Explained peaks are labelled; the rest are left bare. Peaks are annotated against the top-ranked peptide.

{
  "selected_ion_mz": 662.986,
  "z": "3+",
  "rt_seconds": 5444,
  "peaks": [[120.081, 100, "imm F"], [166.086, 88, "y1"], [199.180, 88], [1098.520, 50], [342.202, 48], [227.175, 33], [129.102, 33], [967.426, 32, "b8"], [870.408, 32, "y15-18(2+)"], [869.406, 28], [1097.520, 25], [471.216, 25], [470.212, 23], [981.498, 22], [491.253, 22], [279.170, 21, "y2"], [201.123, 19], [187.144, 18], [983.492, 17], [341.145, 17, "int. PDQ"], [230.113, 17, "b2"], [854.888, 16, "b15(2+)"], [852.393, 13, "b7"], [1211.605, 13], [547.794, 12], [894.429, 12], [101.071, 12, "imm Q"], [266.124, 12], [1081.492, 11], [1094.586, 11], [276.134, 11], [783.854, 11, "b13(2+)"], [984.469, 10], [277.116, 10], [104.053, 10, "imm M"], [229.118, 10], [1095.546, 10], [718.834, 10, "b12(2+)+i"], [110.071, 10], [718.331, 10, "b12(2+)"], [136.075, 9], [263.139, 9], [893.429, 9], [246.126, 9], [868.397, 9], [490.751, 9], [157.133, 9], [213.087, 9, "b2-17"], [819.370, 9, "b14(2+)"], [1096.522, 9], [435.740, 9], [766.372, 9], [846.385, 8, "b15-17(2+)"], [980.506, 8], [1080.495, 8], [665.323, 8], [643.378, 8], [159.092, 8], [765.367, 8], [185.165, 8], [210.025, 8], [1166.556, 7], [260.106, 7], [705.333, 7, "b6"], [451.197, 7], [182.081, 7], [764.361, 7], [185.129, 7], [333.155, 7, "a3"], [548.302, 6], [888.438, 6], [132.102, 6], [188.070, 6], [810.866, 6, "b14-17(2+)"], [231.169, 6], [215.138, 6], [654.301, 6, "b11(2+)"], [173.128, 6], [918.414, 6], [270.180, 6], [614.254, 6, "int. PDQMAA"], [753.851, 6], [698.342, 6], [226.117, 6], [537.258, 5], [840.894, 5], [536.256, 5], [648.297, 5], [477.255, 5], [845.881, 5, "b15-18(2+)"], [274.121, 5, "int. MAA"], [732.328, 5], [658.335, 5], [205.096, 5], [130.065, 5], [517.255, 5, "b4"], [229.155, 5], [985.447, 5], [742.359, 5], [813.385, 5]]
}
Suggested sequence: TQMRTSFDKPDQMAALF, probability 99%
Modified residues: none
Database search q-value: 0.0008
Protein: Nck-associated protein 1 (NCKAP1, Q9Y2A7)
Species: Homo sapiens
Stretches of unproven order: T1-Q2, M3-R4, T5-S6, K9-D11

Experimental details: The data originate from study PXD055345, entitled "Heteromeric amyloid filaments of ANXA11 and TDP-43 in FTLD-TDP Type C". The sample analysed here came from Homo sapiens. Experimental condition: material: prefrontal cortex, sarkosyl-insoluble filament extract; clinical group: FTLD-TDP type C; extract: sarkosyl-insoluble, chymotrypsin digest; fraction: 1. Protein digestion was performed with chymotrypsin. Setup: Q Exactive Plus, HCD.